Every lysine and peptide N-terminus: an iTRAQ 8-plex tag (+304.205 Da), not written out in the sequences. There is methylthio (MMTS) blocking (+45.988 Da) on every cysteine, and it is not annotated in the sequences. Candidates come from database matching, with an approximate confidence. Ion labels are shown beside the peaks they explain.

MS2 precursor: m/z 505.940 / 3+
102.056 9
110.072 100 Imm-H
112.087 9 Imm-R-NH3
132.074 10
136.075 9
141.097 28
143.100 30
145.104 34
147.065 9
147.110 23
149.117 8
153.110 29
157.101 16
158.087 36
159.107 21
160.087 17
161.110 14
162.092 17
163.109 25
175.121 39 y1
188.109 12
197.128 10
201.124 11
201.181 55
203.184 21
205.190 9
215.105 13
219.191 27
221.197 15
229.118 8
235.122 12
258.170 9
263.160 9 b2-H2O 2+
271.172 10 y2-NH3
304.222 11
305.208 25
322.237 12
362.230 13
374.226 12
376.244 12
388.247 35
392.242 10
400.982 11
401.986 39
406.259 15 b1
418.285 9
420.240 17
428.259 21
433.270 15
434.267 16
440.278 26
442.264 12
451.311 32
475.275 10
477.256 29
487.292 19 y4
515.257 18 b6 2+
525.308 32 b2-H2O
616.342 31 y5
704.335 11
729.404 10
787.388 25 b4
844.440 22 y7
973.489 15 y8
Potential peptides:
* THEDIEAQIR - very high, 99%
Modified residues: only the fixed ones
Molecular formula: C57[13C]7H106N19[15N]O22
Calculated monoisotopic mass: 1514.7996 Da
Matched intensity: 27%
Bond coverage: 7 of 9
Neutral mass: 1514.798 Da
Residues whose order the peaks leave open: A7-I9

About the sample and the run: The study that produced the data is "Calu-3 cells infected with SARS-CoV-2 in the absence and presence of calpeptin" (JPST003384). The sample derives from Homo sapiens. Digestion of the proteins employed trypsin. These spectra were measured on TripleTOF 5600.